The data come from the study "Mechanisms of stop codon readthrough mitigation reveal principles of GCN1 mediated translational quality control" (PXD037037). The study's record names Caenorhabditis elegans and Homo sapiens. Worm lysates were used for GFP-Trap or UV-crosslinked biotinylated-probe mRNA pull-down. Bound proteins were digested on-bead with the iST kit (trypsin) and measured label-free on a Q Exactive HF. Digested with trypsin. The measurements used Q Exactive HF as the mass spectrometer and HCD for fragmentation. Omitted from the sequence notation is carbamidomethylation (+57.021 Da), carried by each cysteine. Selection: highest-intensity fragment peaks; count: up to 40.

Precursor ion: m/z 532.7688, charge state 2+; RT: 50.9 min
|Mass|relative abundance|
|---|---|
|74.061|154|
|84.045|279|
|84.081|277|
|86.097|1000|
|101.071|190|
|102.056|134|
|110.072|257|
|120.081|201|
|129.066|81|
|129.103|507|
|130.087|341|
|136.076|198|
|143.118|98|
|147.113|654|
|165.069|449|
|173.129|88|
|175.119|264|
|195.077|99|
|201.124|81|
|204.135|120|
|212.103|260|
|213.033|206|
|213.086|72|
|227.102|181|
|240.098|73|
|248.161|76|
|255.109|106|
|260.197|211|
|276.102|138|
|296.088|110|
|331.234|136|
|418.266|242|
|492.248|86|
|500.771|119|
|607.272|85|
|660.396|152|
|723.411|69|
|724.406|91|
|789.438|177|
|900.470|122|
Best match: M[Oxidation]QEELSALK 99%
Chemical formula: C44H77N11O17S
Calculated mass: 1063.5220 Da
Error: +1.0 ppm
Backbone bonds with an ion: 6 of 8
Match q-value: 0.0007
From protein: Si:ch211-1a19.3 (CELE_T20F10.2, O18092)
Residues: 130-138
Organism: Caenorhabditis elegans
Neutral mass: 1063.523 Da
Ion assignments: y1 = 147.113 | y2 = 260.197 | y3 = 331.234 | y4 = 418.266 | y6 = 660.396 | y7 = 789.438 | b2 = 276.102 | y1-H2O = 129.103 | y1-NH3 = 130.087 | y4-NH3^2 = 201.124 | y8-NH3 = 900.470 | b2-CH4SO = 212.103 | p-CH4SO^2 = 500.771 | imm. E-H2O = 84.045 | imm. K-NH3 = 84.081 | imm. L/I = 86.097 | imm. Q = 101.071 | imm. E = 102.056